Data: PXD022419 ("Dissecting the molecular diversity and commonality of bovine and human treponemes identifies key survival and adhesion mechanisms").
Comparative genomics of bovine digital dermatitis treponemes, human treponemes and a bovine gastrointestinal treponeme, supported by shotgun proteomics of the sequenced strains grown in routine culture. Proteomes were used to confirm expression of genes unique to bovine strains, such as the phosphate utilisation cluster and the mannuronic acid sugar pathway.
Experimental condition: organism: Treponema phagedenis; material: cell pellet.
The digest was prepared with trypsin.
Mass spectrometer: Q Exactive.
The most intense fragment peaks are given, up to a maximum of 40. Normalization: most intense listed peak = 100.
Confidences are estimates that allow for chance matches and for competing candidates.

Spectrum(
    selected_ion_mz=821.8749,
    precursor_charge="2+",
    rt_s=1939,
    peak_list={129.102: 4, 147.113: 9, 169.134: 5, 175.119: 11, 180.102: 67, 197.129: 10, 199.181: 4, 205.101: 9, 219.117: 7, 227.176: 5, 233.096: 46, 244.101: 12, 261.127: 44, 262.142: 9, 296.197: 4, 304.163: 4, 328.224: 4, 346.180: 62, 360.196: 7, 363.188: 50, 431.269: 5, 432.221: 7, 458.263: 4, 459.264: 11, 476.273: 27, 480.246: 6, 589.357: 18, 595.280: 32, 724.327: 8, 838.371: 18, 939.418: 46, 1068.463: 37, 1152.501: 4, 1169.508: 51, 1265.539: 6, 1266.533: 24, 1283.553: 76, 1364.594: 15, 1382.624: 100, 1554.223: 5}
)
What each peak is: 175.119 [y1 +R]; 304.163 [y2 +E]; 432.221 [y3 +Q]; 595.280 [y4 +Y]; 724.327 [y5 +E]; 838.371 [y6 +N]; 939.418 [y7 +T]; 1068.463 [y8 +E]; 1169.508 [y9 +T]; 1283.553 [y10 +N]; 1382.624 [y11 +V]; 261.127 [b2 +IM(+15.99)]; 360.196 [b3 +V]; 1265.539 [y10-H2O]; 1266.533 [y10-NH3]; 197.129 [b2-CH4SO]; 296.197 [b3-CH4SO]
First choice: IM(+15.99)VNTETNEYQER
Estimated confidence: high, 99%
Molecular formula: C67H107N19O27S | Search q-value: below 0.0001 | Protein match: Elongation factor P (efp, A0A0B7GVF3) | Residues whose order the peaks leave open: I1-M2